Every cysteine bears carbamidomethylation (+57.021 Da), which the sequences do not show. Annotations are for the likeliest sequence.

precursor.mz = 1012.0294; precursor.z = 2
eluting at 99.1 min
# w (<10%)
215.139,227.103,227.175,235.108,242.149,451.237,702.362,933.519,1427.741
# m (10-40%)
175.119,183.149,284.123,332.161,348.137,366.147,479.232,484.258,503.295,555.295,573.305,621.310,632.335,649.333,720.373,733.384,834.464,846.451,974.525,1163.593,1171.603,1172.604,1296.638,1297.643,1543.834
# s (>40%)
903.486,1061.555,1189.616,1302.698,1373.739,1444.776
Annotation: 175.119 is y1, 503.295 is y4, 632.335 is y5, 733.384 is y6, 903.486 is y8, 974.525 is y9, 1061.555 is y10, 1189.616 is y11, 1302.698 is y12, 1373.739 is y13, 1444.776 is y14, 1543.834 is y15, 235.108 is b2, 366.147 is b3, 479.232 is b4, 649.333 is b6, 720.373 is b7, 1171.603 is y11-H2O, 1427.741 is y14-NH3, 348.137 is b3-H2O, 702.362 is b7-H2O, 451.237 is a4, 215.139 is int(LT), 242.149 is int(IQ), 332.161 is int(SML), 1172.604 is y11-H2O 13C
Peptide: FSMLVAAIQSAGLTETLNR with an M+1 precursor [strong, 90%]
Mods: none
Formula: C88H148N24O28S
Calculated mass: 2021.0616 Da
Cleavages seen: 14 of 18
Precursor neutral mass: 2022.044 Da (M+1 peak)

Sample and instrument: Source species: Homo sapiens. Sample conditions: material: lung tissue; clinical group: lung adenocarcinoma tumor; method: nanoLC-MS/MS, Q Exactive Plus, data-dependent, label-free. Cleavage enzyme: trypsin. Dissociation method: HCD.